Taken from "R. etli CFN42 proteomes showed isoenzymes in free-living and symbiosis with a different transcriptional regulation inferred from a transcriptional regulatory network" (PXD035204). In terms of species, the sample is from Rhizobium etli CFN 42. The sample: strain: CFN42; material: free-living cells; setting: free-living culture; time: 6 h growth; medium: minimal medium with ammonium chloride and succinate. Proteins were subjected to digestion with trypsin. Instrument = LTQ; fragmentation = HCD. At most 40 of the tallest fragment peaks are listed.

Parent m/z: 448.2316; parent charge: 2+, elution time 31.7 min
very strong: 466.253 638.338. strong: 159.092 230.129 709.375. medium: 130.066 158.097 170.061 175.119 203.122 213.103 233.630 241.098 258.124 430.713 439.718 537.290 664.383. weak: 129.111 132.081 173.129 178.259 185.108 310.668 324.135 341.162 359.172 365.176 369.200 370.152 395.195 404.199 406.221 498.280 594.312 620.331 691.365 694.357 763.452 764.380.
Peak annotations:
175.119: y1 +R
369.200: y3 +GH
466.253: y4 +P
233.630: y4(2+)
537.290: y5 +A
638.338: y6 +T
709.375: y7 +A
258.124: b2 +WA
359.172: b3 +T
620.331: y6-18
310.668: y6-18(2+)
691.365: y7-18
341.162: b3-18
230.129: a2
439.718: prec-17(2+)
159.092: imm(W)
Match: WATAPGHR (99%)
Formula: C40H58N14O10
Calculated mass: 894.4460 Da
Mass error: +2.9 ppm
Cleavages seen: 6 of 7
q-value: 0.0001
Precursor neutral mass: 894.449 Da
Residues the ladder does not order: G6-H7